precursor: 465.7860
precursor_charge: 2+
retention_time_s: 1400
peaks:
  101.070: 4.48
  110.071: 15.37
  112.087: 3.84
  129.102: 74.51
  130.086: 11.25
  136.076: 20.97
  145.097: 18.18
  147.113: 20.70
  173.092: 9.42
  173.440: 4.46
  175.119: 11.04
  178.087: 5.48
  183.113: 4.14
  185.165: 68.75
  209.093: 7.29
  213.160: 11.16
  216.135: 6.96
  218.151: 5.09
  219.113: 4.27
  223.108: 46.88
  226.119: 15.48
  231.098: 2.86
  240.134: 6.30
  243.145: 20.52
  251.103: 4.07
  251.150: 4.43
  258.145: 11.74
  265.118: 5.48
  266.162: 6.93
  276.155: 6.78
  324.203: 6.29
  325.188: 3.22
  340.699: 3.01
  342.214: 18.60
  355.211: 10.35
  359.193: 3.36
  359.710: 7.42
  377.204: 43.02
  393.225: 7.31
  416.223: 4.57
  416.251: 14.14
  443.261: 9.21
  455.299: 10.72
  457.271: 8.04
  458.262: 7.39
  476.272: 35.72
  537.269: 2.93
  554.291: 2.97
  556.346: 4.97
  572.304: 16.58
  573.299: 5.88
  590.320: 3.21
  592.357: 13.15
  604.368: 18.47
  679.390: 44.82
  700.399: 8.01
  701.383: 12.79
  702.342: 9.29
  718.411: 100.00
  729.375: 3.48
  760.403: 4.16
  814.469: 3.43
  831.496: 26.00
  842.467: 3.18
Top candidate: VINKVTEK
Confidence: 99%
PTMs: none; Cleavages seen: 7 of 7; Observed mass: 929.557 Da
Explained peaks:
  718.411 y_6
  129.102 y_1-H2O
  185.165 a_2
  377.204 y_3
  476.272 y_4
  831.496 y_7
  147.113 y_1
  243.145 NK internal
  342.214 NKV internal
  604.368 y_5
  416.251 y_7 2+
  701.383 y_6-NH3
  258.145 y_2-H2O
  130.086 y_1-NH3
  213.160 b_2
  455.299 b_4
  443.261 NKVT internal
  457.271 precursor-NH3 2+
  700.399 y_6-H2O
  359.710 y_6 2+
  458.262 y_4-H2O
  276.155 y_2
  814.469 y_7-NH3
  359.193 y_3-H2O
  231.098 TE internal

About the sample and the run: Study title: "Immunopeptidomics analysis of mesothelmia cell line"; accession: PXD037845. The sample analysed here came from Homo sapiens. Peptides analyzed as is, no protease digest. Which instrument? Orbitrap Fusion.